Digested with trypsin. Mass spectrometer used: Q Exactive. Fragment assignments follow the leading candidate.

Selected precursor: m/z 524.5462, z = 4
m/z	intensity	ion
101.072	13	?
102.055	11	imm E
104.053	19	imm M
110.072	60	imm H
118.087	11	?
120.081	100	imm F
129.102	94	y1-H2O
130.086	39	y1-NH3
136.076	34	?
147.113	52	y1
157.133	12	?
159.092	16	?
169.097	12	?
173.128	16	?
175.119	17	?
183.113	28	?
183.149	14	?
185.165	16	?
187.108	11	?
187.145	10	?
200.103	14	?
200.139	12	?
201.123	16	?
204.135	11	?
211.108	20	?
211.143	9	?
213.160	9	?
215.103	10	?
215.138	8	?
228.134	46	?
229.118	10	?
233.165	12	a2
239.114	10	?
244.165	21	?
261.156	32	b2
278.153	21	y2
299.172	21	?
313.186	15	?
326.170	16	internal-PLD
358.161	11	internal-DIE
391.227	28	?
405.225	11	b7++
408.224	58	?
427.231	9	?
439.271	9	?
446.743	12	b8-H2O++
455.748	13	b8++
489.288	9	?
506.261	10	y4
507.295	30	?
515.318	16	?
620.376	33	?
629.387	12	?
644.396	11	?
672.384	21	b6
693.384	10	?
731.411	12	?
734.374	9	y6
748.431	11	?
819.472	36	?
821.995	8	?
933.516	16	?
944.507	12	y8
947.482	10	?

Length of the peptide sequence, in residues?
18 residues long.

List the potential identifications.
FIRPTGHTLKPLDIEVMK
Assignment confidence: 99%
Alternative assignments: none in contention

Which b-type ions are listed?
b2, b6, b7 and b8.

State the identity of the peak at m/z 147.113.
m/z: 147.113 | Ion: y1 | Description: the last residue (K), charge 1+

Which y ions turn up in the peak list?
y1, y2, y4, y6 and y8.

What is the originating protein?
Cell division control protein 12 (NCU03795, Q1K7H5), residues 147 to 164.